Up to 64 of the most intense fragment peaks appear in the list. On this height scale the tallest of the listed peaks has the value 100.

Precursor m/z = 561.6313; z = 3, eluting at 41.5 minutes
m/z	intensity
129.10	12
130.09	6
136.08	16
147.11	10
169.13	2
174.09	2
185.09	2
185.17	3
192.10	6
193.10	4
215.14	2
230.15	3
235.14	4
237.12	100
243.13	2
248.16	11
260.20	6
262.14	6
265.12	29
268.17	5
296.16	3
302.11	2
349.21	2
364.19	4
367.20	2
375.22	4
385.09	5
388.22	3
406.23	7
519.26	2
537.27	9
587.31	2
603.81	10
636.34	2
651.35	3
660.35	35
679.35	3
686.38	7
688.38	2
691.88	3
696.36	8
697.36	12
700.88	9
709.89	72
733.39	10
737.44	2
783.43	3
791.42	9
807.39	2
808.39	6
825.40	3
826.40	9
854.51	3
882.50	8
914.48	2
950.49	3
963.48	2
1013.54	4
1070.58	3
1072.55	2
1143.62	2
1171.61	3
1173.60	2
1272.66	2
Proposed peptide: TYVISRTEPVMGTTK - 99%
Chemical formula: C73H123N19O24S | Precursor mass error: +0.7 ppm | Intensity explained: 72% | Cleavages seen: 12 of 14 | Source protein: E3 ubiquitin-protein ligase RBBP6 (Rbbp6, P97868) | Residues: 86-100 | Taxon: Mus musculus | Neutral mass: 1681.872 Da
Fragment ions:
- 147.11: y1
- 248.16: y2
- 349.21: y3
- 406.23: y4
- 537.27: y5
- 636.34: y6
- 733.39: y7
- 367.20: y7++
- 963.48: y9
- 603.81: y11++
- 660.35: y12++
- 709.89: y13++
- 791.42: y14++
- 265.12: b2
- 364.19: b3
- 950.49: b8
- 129.10: y1-H2O
- 130.09: y1-NH3
- 230.15: y2-H2O
- 388.22: y4-H2O
- 519.26: y5-H2O
- 651.35: y12-H2O++
- 700.88: y13-H2O++
- 237.12: a2
- 136.08: imm. Y

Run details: Sample: Mus musculus. enzyme=trypsin. Instrument = Q Exactive HF-X; fragmentation = HCD.